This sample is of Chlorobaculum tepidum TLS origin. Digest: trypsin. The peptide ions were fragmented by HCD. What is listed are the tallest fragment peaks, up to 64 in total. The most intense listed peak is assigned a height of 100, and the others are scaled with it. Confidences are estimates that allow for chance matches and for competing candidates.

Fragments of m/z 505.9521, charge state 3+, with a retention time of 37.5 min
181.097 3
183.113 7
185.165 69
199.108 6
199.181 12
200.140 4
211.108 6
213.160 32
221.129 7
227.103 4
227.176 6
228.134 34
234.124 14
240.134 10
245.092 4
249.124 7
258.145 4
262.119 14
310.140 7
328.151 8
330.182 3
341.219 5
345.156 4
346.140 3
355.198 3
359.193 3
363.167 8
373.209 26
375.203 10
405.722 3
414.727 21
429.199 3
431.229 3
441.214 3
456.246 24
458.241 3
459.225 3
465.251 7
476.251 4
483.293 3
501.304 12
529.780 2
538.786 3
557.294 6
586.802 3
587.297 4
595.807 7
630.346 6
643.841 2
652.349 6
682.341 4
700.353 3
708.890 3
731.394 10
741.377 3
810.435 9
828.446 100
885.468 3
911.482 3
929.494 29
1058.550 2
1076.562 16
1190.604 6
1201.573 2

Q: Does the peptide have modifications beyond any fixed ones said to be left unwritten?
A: The answer is no.

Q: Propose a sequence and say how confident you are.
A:
  VLLNFTPTEKPEK	99%

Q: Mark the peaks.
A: TP-H2O internal (181.097); a2 (185.165); TP internal (199.108); LL-CO internal (199.181); LN-CO internal (200.140); b2 (213.160); FT-CO internal (221.129); PE internal (227.103); LL internal (227.176); LN internal (228.134); NF-CO internal (234.124); FT internal (249.124); y2-H2O (258.145); NF internal (262.119); PTE-H2O internal (310.140); PTE internal (328.151); LLN internal (341.219); NFT-H2O internal (345.156); y3-H2O (355.198); TEK internal (359.193); NFT internal (363.167); y3 (373.209); LNF internal (375.203); y7-H2O++ (405.722); y7++ (414.727); TPTE internal (429.199); y8-H2O++ (456.246); y8++ (465.251); LNFT internal (476.251); y4-H2O (483.293); y4 (501.304); y9-H2O++ (529.780); y9++ (538.786); y10-H2O++ (586.802); y10-NH3++ (587.297); y10++ (595.807); y5 (630.346); y11-NH3++ (643.841); y11++ (652.349); PTEKPE internal (682.341); y12++ (708.890); y6 (731.394); y7-H2O (810.435); y7 (828.446); y8-H2O (911.482); y8 (929.494); y9-H2O (1058.550); y9 (1076.562); y10 (1190.604)

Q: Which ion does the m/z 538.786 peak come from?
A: Ion: y9++. m/z: 538.786. Corresponds to the last 9 residues (FTPTEKPEK), charge 2+.

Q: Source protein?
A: Uncharacterized protein (CT1900, Q8KB89), residues 336 to 348.

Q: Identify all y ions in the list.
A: y3, y4, y5, y6, y7, y8, y9, y10, y11 and y12.